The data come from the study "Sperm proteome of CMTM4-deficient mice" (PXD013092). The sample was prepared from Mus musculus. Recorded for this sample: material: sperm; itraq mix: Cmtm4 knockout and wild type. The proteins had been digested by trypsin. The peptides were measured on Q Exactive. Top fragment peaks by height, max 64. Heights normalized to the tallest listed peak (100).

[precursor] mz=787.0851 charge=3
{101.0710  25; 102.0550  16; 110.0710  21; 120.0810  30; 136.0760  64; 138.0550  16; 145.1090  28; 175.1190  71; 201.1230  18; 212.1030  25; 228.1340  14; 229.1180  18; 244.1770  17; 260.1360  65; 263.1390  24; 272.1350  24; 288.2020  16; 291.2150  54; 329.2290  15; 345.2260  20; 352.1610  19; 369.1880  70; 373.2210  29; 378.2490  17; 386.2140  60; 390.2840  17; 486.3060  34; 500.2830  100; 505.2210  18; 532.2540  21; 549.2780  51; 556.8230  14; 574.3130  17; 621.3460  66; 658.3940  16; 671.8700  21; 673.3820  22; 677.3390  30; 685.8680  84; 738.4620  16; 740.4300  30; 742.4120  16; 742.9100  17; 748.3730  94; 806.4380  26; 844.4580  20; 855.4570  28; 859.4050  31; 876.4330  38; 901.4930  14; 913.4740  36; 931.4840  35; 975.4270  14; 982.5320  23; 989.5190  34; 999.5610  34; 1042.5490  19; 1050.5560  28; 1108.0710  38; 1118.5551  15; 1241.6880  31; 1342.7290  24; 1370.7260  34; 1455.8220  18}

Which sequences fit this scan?
1. [iTRAQ4plex]-DIILREDLEELQAQYPNR: very strong

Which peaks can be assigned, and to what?
101.0710 immonium Q | 102.0550 immonium E | 136.0760 immonium Y | 145.1090 tag ion | 175.1190 y1 | 201.1230 int DL-CO | 212.1030 int PN | 229.1180 int DL | 260.1360 b1 | 272.1350 y2-NH3 | 345.2260 a2 | 369.1880 y3-NH3 | 373.2210 b2 | 378.2490 b5++ | 386.2140 y3 | 486.3060 b3 | 500.2830 b7++ | 532.2540 y4-NH3 | 549.2780 y4 | 556.8230 b8++ | 621.3460 b9++ | 677.3390 y5 | 685.8680 b10++ | 738.4620 b5-NH3 | 742.4120 b11++ | 742.9100 b11++ 13C | 748.3730 y6 | 806.4380 b12++ | 859.4050 y7-NH3 | 876.4330 y7 | 982.5320 b7-NH3 | 989.5190 y8 | 999.5610 b7 | 1050.5560 y17++ | 1118.5551 y9 | 1241.6880 b9 | 1342.7290 a10 | 1370.7260 b10

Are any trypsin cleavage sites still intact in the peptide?
Missed cleavages: 1; C-terminal to R5.